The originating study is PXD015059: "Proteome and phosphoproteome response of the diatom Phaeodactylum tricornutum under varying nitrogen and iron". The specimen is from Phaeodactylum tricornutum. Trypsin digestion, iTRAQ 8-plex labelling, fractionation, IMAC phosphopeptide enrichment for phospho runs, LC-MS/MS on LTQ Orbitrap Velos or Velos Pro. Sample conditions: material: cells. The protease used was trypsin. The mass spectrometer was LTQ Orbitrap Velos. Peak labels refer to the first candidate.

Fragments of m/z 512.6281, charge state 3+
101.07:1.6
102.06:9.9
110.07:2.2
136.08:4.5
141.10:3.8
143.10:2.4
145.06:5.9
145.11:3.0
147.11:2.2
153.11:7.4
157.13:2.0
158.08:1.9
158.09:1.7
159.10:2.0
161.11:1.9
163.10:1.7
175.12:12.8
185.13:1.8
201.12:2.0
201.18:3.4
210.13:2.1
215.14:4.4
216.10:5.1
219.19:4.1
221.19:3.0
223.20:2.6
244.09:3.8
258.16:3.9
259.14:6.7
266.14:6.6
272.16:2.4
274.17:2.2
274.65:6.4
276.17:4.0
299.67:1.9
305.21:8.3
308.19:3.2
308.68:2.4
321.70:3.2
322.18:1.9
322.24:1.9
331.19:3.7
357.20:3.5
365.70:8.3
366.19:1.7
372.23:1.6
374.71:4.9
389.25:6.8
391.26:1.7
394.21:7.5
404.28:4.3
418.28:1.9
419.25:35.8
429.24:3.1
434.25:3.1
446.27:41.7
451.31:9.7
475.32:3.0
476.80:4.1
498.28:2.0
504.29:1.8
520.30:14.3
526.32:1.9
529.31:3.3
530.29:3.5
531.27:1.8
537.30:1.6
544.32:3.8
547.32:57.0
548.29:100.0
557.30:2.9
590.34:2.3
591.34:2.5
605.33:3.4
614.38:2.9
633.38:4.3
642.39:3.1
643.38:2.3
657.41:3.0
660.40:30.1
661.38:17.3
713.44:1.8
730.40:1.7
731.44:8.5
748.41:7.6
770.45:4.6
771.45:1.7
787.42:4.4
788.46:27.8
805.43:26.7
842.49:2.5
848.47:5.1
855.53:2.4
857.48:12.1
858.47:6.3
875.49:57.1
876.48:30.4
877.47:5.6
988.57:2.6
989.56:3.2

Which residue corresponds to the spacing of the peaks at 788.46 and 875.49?
A gap of 87.03 fits serine (S), residue mass 87.03.

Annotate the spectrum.
102.06 = immonium E, 145.06 = int SG, 157.13 = int AL-CO, 175.12 = y1, 185.13 = int AL, 201.12 = int LS, 215.14 = int LT, 216.10 = int SGA, 258.16 = y2-H2O, 259.14 = y2-NH3, 272.16 = int LTG, 274.17 = y5++, 276.17 = y2, 305.21 = intact tag, 321.70 = y6-H2O++, 372.23 = y3-NH3, 389.25 = y3, 391.26 = a1, 419.25 = b1, 429.24 = y4-NH3, 446.27 = y4, 520.30 = a2, 529.31 = y5-H2O, 530.29 = b2-H2O, 531.27 = b2-NH3, 547.32 = y5, 548.29 = b2, 633.38 = a3, 642.39 = y6-H2O, 643.38 = b3-H2O, 660.40 = y6, 661.38 = b3, 713.44 = y7-H2O, 730.40 = b4-H2O, 731.44 = y7, 748.41 = b4, 770.45 = y8-H2O, 771.45 = y8-NH3, 787.42 = b5-H2O, 788.46 = y8, 805.43 = b5, 857.48 = y9-H2O, 858.47 = b6-H2O, 875.49 = y9, 876.48 = b6, 988.57 = y10, 989.56 = b7

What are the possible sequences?
- (itraq8)-NELSGALTGLTR (99%)

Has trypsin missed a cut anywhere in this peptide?
Missed sites: 0.